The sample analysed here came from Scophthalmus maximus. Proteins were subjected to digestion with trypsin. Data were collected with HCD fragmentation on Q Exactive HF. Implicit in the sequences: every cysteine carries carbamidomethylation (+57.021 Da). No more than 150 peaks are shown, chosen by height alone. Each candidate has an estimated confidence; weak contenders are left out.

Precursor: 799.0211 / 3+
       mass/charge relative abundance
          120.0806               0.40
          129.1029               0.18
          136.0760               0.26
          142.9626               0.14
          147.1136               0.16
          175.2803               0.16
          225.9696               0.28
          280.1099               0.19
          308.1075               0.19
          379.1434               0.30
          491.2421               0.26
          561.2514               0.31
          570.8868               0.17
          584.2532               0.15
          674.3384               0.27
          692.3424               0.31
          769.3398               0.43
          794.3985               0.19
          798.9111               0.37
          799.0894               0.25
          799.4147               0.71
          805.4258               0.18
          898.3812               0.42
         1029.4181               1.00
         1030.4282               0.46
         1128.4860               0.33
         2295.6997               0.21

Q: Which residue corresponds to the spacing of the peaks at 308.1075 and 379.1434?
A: Gap: 71.0359 | Match: alanine (A) | Residue mass: 71.0371

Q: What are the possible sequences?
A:
  CFALSLISNCTVMEYDSQEK [highly likely, 90%]

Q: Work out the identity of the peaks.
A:
* 147.1136 = y1
* 491.2421 = y4
* 769.3398 = y6
* 898.3812 = y7
* 1029.4181 = y8
* 1128.4860 = y9
* 308.1075 = b2
* 379.1434 = b3
* 692.3424 = b6
* 805.4258 = b7
* 129.1029 = y1-H2O
* 561.2514 = b5-H2O
* 674.3384 = b6-H2O
* 280.1099 = a2
* 120.0806 = Imm-F
* 136.0760 = Imm-Y
* 1030.4282 = y8 isotope

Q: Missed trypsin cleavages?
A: Zero.

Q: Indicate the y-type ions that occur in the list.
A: y1, y4, y6, y7, y8 and y9.

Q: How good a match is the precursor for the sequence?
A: Error in ppm: -5.3 (calculated m/z 799.0253).

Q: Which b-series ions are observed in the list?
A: b2, b3, b6 and b7.